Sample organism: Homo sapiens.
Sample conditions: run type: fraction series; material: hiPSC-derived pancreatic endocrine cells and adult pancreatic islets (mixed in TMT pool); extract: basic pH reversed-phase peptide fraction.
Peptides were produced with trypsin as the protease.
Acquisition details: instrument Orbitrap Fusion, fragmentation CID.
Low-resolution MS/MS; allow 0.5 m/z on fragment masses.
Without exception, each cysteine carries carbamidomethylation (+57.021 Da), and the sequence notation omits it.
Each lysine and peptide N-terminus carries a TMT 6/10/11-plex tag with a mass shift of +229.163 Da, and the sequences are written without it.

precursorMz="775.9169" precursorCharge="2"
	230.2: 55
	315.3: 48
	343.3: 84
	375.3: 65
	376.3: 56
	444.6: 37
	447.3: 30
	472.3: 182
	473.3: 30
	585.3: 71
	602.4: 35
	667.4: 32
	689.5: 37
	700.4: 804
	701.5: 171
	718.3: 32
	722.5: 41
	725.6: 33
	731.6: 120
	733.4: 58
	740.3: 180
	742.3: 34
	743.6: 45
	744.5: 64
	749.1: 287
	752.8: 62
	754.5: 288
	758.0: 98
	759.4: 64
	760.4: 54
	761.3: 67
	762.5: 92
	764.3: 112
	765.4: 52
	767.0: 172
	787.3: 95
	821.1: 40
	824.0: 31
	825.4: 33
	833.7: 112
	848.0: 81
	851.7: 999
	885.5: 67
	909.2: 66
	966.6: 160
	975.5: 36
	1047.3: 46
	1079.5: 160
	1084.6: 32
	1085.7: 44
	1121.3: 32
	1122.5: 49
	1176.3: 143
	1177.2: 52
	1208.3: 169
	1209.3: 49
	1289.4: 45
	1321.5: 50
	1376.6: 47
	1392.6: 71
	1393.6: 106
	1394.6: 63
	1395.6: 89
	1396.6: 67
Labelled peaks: 375.3 = y3, 667.4 = y5, 764.3 = y6, 851.7 = y7, 966.6 = y8, 1079.5 = y9, 1208.3 = y10, 343.3 = b1, 472.3 = b2, 585.3 = b3, 700.4 = b4, 787.3 = b5, 1289.4 = b9, 1376.6 = b10, 315.3 = a1, 759.4 = a5, 767.0 = precursor-H2O++, 473.3 = b2 M+1, 701.5 = b4 M+1, 765.4 = y6 M+1, 1209.3 = y10 M+1
Potential peptides:
1. IEIDSPYEISR (prob. 99%)
Molecular formula: C66[13C]4H112N15[15N]O23
Monoisotopic mass: 1549.8191 Da
Mass error: +0.1 ppm
Share of listed intensity explained: 54%
Bonds covered: 9 of 10
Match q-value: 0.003
Species: Homo sapiens